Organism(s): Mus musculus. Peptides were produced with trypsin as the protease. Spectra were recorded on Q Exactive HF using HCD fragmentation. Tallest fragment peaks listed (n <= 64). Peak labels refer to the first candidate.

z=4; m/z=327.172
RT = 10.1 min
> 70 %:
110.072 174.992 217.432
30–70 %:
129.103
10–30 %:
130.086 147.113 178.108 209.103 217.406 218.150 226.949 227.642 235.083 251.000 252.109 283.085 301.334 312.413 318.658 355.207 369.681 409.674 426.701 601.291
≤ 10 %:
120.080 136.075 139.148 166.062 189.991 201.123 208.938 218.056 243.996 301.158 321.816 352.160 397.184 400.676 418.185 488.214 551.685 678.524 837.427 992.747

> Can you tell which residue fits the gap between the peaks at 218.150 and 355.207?
Difference 137.057, in line with histidine (H) (residue mass 137.059).

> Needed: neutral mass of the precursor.
1304.659 Da, i.e. (m/z − 1.00728) × 4.

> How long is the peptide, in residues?
11 residues in total.

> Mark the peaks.
147.113 y1 +K, 218.150 y2 +A, 355.207 y3 +H, 178.108 y3++, 227.642 y4++ +V, 252.109 b2 +NH, 426.701 b7++, 129.103 y1-H2O, 130.086 y1-NH3, 201.123 y2-NH3, 235.083 b2-NH3, 418.185 b7-NH3++, 352.160 int. DVH, 110.072 imm. H

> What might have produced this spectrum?
NHIRTDDVHAK
Estimated confidence: 99%

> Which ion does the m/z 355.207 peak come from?
m/z 355.207 = y3; the last 3 residues (HAK), charge 1+.

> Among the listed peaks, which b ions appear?
b2 and b7.